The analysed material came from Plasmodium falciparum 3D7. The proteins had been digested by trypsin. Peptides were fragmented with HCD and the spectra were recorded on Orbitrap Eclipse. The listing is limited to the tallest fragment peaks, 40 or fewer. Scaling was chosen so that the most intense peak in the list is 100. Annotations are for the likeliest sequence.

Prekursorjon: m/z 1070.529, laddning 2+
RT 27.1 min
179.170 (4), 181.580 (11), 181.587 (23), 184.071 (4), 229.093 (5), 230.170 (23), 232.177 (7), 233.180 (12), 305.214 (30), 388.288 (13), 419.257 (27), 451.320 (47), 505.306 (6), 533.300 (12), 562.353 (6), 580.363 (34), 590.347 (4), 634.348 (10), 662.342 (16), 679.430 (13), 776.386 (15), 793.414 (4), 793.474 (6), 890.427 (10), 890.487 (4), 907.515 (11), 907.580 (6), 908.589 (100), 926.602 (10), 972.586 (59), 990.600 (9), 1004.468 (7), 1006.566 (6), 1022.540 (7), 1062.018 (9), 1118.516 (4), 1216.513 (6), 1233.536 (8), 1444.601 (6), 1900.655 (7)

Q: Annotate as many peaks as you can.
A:
internal NN 229.09
whole tag 305.21
b1+ 419.26
y1+ 451.32
a2+ 505.31
b2+ 533.30
y2-H2O+ 562.35
y2+ 580.36
a3+ 634.35
b3+ 662.34
y3+ 679.43
b4+ 776.39
y4+ 793.47
b5+ 890.43
y5-NH3+ 890.49
y5+ 907.52
b6+ 1004.47
y6+ 1022.54
parent-NH3++ 1062.02
b7+ 1118.52
b8-NH3+ 1216.51
b8+ 1233.54
b10-NH3+ 1444.60

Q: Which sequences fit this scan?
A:
* [TMTpro]-NNENNNNDNNVEK[TMTpro] (prob. 99%)

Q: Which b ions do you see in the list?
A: b1, b2, b3, b4, b5, b6, b7 and b8.

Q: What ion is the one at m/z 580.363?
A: m/z 580.363 is assigned as y2+, that is, the last 2 residues (EK), charge 1+.

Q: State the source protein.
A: Uncharacterized protein (PF3D7_1327300, A0A5K1K8E0), residues 657 to 669.

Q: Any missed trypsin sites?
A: None present.